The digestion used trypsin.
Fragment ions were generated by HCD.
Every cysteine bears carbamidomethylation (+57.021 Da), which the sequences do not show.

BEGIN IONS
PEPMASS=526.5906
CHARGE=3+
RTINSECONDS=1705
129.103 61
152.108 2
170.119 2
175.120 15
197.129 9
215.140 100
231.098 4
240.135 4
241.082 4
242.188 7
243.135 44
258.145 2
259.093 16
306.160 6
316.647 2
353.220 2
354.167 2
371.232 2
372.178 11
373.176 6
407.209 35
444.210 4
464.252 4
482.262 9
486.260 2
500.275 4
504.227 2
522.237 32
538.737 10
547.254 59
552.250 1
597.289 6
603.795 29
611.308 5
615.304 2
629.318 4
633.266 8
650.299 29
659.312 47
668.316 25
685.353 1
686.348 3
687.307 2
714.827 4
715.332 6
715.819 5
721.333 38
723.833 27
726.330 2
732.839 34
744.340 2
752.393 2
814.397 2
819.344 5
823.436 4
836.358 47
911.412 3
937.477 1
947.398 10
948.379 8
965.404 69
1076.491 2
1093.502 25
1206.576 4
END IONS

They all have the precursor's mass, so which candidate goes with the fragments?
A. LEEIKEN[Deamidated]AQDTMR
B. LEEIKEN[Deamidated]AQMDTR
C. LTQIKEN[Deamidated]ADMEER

Final answer: A, LEEIKEN[Deamidated]AQDTMR.

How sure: 0.99
Annotation: [(175.120, "y1"), (215.140, "a2"), (231.098, "internal-EE-CO"), (240.135, "internal-KE-H2O"), (241.082, "internal-EE-H2O"), (242.188, "internal-IK"), (243.135, "b2"), (258.145, "internal-KE"), (259.093, "internal-EE"), (306.160, "y2"), (316.647, "y5-H2O++"), (353.220, "internal-EIK-H2O"), (354.167, "b3-H2O"), (371.232, "internal-EIK"), (372.178, "b3"), (373.176, "internal-KEN[Deamidated]"), (407.209, "y3"), (444.210, "internal-KEN[Deamidated]A"), (486.260, "internal-IKEN[Deamidated]"), (500.275, "internal-EEIK"), (504.227, "y4-H2O"), (522.237, "y4"), (538.737, "y9-NH3++"), (547.254, "y9++"), (603.795, "y10++"), (633.266, "y5-NH3"), (650.299, "y5"), (659.312, "y11-H2O++"), (668.316, "y11++"), (721.333, "y6"), (723.833, "y12-H2O++"), (732.839, "y12++"), (836.358, "y7"), (947.398, "y8-H2O"), (948.379, "y8-NH3"), (965.404, "y8"), (1093.502, "y9"), (1206.576, "y10")]